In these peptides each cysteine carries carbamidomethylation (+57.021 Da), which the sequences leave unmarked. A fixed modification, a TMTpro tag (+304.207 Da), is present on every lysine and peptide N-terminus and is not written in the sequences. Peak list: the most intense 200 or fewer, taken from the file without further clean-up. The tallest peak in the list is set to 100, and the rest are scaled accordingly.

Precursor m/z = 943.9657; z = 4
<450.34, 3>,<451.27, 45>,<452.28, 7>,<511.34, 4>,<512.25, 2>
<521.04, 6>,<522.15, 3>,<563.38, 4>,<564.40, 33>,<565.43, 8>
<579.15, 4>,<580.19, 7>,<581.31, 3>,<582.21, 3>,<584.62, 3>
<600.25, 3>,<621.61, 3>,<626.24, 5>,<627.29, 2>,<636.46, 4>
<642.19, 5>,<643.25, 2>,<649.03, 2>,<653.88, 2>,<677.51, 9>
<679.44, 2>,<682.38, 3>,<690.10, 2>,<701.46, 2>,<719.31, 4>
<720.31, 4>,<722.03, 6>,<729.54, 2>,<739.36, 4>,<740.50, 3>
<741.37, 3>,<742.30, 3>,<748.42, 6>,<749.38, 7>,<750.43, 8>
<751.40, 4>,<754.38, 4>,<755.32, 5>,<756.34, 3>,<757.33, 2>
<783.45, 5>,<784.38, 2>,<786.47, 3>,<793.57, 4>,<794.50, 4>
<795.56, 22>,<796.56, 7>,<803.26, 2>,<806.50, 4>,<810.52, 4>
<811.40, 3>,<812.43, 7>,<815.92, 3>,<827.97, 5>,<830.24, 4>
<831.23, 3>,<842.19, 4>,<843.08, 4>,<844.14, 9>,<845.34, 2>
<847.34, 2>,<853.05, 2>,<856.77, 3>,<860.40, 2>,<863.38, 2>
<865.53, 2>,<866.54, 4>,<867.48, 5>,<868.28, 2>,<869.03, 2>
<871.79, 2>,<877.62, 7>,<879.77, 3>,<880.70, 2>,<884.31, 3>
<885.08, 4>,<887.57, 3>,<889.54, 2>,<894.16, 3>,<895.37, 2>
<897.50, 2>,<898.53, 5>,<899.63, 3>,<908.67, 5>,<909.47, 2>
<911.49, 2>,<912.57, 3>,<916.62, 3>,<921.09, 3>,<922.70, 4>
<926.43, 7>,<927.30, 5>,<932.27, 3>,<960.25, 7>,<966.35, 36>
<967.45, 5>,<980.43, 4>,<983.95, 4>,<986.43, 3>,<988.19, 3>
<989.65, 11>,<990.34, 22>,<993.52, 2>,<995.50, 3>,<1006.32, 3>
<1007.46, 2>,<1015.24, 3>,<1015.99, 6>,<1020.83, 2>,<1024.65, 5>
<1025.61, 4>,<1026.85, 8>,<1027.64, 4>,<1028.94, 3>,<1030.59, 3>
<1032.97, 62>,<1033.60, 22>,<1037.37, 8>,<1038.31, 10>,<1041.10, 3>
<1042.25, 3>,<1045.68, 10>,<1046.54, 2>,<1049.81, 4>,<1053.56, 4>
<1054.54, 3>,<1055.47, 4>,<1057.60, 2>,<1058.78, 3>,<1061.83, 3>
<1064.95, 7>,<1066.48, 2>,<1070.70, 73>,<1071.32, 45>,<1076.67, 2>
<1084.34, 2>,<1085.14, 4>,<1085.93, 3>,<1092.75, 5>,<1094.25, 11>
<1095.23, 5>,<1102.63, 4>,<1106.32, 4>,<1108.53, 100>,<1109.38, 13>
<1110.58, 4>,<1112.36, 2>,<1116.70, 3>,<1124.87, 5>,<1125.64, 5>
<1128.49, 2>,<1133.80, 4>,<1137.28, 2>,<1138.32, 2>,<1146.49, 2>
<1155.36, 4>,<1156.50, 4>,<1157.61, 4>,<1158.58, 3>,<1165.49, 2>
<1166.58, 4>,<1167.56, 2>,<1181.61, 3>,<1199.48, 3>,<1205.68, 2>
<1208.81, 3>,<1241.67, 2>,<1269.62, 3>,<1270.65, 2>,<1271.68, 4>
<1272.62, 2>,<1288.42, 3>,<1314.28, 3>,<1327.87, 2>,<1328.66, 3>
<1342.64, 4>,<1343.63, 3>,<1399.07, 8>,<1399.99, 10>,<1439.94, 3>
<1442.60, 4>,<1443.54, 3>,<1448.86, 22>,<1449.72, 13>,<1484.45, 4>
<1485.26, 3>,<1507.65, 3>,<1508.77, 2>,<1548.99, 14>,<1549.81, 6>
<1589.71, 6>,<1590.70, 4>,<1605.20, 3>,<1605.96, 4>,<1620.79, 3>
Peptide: EAMFDDDADQFPDDLSLDHSDLVAELLK (high, 90%)
Calculated monoisotopic mass: 3771.8322 Da; Bonds covered: 12 of 27; Source protein: CLIP-associating protein 2 (CLASP2, O75122); Protein's organism: Homo sapiens
Identified fragments: 451.27 [y1]; 564.40 [y2]; 677.51 [y3]; 806.50 [y4]; 877.62 [y5]; 783.45 [b4]; 1128.49 [b7]; 1199.48 [b8]; 1442.60 [b10]; 1589.71 [b11]; 795.56 [b11++]; 844.14 [b12++]; 1399.07 [b22++]; 1448.86 [b23++]; 1548.99 [b25++]; 452.28 [y1 13C]; 565.43 [y2 13C]; 784.38 [b4 13C]; 1443.54 [b10 13C]; 1590.70 [b11 13C]

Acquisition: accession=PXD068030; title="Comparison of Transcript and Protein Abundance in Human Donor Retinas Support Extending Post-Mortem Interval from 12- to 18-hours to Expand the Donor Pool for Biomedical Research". organism=Homo sapiens. The enzyme used for digestion was trypsin. Acquisition: CID on Orbitrap Eclipse. Fragment tolerance: 0.5 m/z.